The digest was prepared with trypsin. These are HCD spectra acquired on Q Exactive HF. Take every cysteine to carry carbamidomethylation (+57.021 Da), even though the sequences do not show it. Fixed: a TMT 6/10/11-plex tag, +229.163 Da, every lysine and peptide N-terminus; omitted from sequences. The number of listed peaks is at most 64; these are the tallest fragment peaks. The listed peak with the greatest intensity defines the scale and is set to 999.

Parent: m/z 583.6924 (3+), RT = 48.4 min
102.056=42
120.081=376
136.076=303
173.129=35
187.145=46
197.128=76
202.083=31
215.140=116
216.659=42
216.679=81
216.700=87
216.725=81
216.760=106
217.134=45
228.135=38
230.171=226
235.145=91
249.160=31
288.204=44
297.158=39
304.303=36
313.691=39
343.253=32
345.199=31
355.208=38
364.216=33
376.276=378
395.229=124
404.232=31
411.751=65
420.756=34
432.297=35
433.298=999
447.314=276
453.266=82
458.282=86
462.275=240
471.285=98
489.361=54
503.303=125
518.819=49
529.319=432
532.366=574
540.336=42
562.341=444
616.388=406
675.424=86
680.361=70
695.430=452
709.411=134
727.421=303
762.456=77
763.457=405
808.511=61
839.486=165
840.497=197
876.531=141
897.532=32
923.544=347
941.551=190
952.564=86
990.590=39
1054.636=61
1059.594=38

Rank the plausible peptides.
1. DIAPTLTLYVGK, probability 99%

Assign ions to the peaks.
136.076 = Imm-Y, 187.145 = TL-CO internal, 197.128 = TL-H2O internal, 215.140 = TL internal, 230.171 = intact tag, 345.199 = b_1, 376.276 = y_1, 433.298 = y_2, 458.282 = b_2, 529.319 = b_3, 532.366 = y_3, 695.430 = y_4, 709.411 = b_5-H2O, 727.421 = b_5, 808.511 = y_5, 840.497 = b_6, 923.544 = b_7-H2O, 941.551 = b_7, 1054.636 = b_8
Probable co-eluting peptide: SSVLFLNSLDAK, charge 3, m/z 584.68; its peaks: 404.232 = b_2, 447.314 = y_2, 503.303 = b_3, 562.341 = y_3, 616.388 = b_4, 675.424 = y_4, 762.456 = y_5, 763.457 = b_5, 990.590 = b_7